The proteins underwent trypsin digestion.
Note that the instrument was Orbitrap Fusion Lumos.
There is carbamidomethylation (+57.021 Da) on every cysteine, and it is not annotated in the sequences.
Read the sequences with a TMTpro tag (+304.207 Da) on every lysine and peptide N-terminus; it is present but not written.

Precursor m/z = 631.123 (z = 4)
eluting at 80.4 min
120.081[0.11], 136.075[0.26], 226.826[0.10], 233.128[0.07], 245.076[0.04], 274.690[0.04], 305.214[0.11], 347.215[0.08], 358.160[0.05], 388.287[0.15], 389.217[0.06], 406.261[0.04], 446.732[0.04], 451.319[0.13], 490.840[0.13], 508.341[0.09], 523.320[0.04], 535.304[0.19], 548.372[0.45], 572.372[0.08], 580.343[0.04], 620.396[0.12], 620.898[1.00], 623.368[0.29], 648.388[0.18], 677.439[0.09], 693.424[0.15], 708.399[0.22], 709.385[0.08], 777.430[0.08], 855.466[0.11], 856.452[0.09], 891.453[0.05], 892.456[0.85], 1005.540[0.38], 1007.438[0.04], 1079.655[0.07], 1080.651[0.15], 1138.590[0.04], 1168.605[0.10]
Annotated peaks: 451.319 = y1 +K, 548.372 = y2 +P, 274.690 = y2++, 490.840 = y3++ +K, 572.372 = y4++ +Y, 620.898 = y5++ +P, 677.439 = y6++ +L, 406.261 = b1 +T, 535.304 = b2 +E, 648.388 = b3 +L, 777.430 = b4 +E, 892.456 = b5 +D, 1005.540 = b6 +L, 1168.605 = b7 +Y, 620.396 = a3, 245.076 = int(ED), 358.160 = int(LED), 693.424 = int(PYK), 136.075 = imm(Y), 305.214 = cleaved tag
Best match: TELEDLYLPYKPK
Est. probability: 99%
Modified residues: only the fixed ones
Formula: C100[13C]21H192N18[15N]6O32
Share of listed intensity explained: 70%